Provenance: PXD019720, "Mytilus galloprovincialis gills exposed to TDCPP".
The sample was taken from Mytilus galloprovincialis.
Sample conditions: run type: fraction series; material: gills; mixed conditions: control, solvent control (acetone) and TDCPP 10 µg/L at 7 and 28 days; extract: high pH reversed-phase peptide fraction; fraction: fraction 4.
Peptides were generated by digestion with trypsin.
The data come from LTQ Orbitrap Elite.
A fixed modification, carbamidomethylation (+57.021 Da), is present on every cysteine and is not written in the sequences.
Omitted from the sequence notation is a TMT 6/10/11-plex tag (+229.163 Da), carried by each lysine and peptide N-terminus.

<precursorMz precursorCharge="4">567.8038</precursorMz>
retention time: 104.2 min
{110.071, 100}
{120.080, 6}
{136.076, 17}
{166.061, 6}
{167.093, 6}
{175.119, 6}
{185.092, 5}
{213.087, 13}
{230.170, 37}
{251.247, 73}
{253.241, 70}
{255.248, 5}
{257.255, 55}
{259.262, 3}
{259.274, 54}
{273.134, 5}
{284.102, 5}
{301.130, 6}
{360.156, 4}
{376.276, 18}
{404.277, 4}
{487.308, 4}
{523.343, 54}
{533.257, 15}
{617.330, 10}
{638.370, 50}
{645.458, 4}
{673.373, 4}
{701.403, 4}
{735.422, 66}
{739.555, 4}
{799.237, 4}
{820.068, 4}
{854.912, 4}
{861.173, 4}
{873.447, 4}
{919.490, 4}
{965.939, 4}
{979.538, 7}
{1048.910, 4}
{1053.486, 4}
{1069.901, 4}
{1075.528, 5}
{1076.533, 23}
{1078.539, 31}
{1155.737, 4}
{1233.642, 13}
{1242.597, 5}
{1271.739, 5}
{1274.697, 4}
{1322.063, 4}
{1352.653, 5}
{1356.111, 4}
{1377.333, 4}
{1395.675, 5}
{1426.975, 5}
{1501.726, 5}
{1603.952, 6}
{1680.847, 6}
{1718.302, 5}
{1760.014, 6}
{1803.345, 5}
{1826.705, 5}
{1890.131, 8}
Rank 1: MGDKEVDYHPDFK (almost certain)
Modified residues: only the fixed ones | Calculated monoisotopic mass: 2267.1865 Da | Error: -0.2 ppm | Bonds covered: 6 of 12 | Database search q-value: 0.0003 | Source protein: Dynein heavy chain, axonemal (MGAL_10B063050, A0A8B6DPS1) | Organism: Mytilus galloprovincialis | Stretches of unproven order: M1-D3, K4-D7, Y8-H9
Labelled peaks: 376.276 (y1); 523.343 (y2); 638.370 (y3); 735.422 (y4); 533.257 (b3); 1233.642 (b7); 617.330 (b7 2+); 360.156 (int(PDF)); 701.403 (int(DKEV)); 110.071 (imm H); 120.080 (imm F); 136.076 (imm Y); 230.170 (cleaved tag)